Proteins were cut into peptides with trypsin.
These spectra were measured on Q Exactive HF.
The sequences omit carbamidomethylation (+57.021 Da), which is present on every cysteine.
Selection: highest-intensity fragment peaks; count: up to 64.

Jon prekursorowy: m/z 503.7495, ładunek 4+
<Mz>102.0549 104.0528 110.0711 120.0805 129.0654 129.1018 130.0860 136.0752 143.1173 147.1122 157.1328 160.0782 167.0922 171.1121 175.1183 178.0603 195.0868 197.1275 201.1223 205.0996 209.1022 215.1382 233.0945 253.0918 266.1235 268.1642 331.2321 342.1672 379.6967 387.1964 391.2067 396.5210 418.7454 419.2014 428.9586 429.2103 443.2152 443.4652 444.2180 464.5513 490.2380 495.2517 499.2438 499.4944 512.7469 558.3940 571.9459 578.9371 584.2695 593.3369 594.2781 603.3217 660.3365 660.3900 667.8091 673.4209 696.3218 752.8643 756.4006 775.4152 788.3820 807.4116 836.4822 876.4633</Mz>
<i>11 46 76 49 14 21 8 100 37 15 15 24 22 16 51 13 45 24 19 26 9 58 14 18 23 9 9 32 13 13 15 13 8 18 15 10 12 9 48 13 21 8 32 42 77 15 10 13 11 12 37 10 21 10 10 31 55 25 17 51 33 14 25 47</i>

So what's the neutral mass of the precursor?
(m/z − 1.00728) × 4 = 2010.969 Da.

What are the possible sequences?
  EIGHALGFYHEQSRPDR [99%]

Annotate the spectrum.
  102.05 a1
  110.07 imm. H
  120.08 imm. F
  136.08 imm. Y
  143.12 IG-CO internal
  167.09 GH-CO internal
  171.11 IG internal
  175.12 y1
  195.09 GH internal
  209.10 HA internal
  215.14 a2
  266.12 GHA internal
  342.17 y8+++
  379.70 y6++
  387.20 y3
  396.52 y9+++
  419.20 b4-H2O
  428.96 y14++++
  429.21 y14++++ 13C
  443.22 y15++++
  443.47 y15++++ 13C
  444.22 y7++
  464.55 y11+++
  490.24 b5-H2O
  499.24 p-H2O++++
  499.49 p-NH3++++
  512.75 y8++
  594.28 y9++
  603.32 b6-H2O
  660.34 b7-H2O
  667.81 y10++
  696.32 y11++
  752.86 y12++
  788.38 y13++
  807.41 b8-H2O